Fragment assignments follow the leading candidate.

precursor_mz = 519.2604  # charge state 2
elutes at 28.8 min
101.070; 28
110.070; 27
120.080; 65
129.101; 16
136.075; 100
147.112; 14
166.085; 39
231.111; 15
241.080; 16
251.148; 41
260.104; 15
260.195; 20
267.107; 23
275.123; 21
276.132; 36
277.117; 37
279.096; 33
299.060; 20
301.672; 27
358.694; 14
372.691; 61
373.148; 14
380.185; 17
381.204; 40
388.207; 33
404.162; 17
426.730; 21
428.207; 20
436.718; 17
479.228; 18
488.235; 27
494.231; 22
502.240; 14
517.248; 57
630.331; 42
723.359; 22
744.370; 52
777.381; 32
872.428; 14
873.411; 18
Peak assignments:
- 166.09: y1
- 251.15: b2
- 388.21: b3
- 517.25: b4
- 630.33: b5
- 744.37: b6
- 372.69: b6++
- 872.43: b7
- 436.72: b7++
- 276.13: y2-H2O
- 277.12: y2-NH3
- 428.21: b7-NH3++
- 267.11: internal HE
- 275.12: internal HH
- 404.16: internal HHE
- 494.23: internal HELN
- 101.07: Q immonium
- 110.07: H immonium
- 120.08: F immonium
Potential peptides:
  IHHELNQF - 0.99
PTMs: none; Explained intensity: 56%; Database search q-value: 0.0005; Observed mass: 1036.506 Da; Specificity: one end was not made by the enzyme; Order not fixed by the main ion series: I1-H2

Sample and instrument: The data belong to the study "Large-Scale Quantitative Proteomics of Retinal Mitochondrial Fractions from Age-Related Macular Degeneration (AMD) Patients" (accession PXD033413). The sample comes from Homo sapiens. The sample: material: retinal pigment epithelium, organelle-enriched fraction; clinical group: early AMD (Minnesota Grading System stage 2). Proteolytic enzyme: trypsin. Recorded on Orbitrap Fusion Lumos.